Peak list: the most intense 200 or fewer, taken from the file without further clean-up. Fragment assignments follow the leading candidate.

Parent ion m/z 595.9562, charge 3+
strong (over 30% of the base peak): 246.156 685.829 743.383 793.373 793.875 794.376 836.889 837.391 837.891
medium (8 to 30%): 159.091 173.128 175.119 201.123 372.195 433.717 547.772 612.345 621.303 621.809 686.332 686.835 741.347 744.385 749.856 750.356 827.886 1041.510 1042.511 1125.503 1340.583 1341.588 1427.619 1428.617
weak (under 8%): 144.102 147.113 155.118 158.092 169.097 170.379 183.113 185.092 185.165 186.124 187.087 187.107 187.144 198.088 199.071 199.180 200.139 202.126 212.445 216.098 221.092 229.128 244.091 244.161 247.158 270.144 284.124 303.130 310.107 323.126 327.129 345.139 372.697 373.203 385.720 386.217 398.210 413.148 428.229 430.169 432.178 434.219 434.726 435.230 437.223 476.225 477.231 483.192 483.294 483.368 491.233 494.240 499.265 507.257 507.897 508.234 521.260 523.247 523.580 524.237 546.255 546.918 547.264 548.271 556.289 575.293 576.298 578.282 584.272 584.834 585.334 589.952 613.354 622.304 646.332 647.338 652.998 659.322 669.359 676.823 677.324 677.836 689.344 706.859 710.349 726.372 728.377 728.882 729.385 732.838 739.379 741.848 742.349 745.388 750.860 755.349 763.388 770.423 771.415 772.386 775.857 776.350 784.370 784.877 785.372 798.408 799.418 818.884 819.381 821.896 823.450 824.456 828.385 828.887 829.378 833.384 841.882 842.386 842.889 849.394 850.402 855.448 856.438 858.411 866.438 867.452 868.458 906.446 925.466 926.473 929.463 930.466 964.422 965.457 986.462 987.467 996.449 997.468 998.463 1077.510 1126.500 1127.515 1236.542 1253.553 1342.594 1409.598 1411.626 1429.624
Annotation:
m/z 158.092: y1-NH3
m/z 159.091: immonium W
m/z 173.128: a2
m/z 175.119: y1
m/z 183.113: b2-H2O
m/z 198.088: int SQ-H2O
m/z 201.123: b2
m/z 202.126: b2 M+1
m/z 216.098: int SQ
m/z 229.128: y2-NH3
m/z 246.156: y2
m/z 247.158: y2 M+1
m/z 270.144: b3-H2O
m/z 303.130: int SSQ
m/z 327.129: int SQE-H2O
m/z 345.139: int SQE
m/z 433.717: y6(2+)
m/z 434.219: y6(2+) M+1
m/z 491.233: y7(2+)
m/z 547.264: y4
m/z 547.772: y8(2+)
m/z 548.271: y8(2+) M+1
m/z 589.952: prec-H2O(3+)
m/z 621.303: y9(2+)
m/z 621.809: y9(2+) M+1
m/z 676.823: y10-H2O(2+)
m/z 677.324: y10-H2O(2+) M+1
m/z 685.829: y10(2+)
m/z 686.332: y10(2+) M+1
m/z 686.835: y10(2+) M+2
m/z 741.347: y11-NH3(2+)
m/z 741.848: y11-NH3(2+) M+1
m/z 742.349: y11-NH3(2+) M+2
m/z 749.856: y11(2+)
m/z 750.356: y11(2+) M+1
m/z 750.860: y11(2+) M+2
m/z 784.370: y12-H2O(2+)
m/z 784.877: y12-H2O(2+) M+1
m/z 785.372: y12-H2O(2+) M+2
m/z 793.373: y12(2+)
m/z 793.875: y12(2+) M+1
m/z 794.376: y12(2+) M+2
m/z 827.886: y13-H2O(2+)
m/z 828.385: y13-H2O(2+) M+1
m/z 828.887: y13-H2O(2+) M+2
m/z 836.889: y13(2+)
m/z 837.391: y13(2+) M+1
m/z 837.891: y13(2+) M+2
m/z 849.394: y6-NH3
m/z 850.402: y6-NH3 M+1
m/z 964.422: y7-NH3
m/z 1077.510: y8-NH3
Best match: LSSQEFLDRYWDAR, confident
Modified residues: none | Molecular formula: C80H116N22O25 | Calculated mass: 1784.8482 Da | Mass error: -0.8 ppm | Bond coverage: 11 of 13 | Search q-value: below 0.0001 | Source protein: CRISPR-associated protein, CT1132 family (CLOSTASPAR_03710, C0D369) | Residues: 96-109 | Taxon: [Clostridium] asparagiforme | Measured neutral mass: 1784.847 Da

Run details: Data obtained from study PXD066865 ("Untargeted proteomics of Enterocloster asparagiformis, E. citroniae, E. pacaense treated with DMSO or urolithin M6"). Digest: trypsin. The spectra were recorded on Orbitrap Fusion.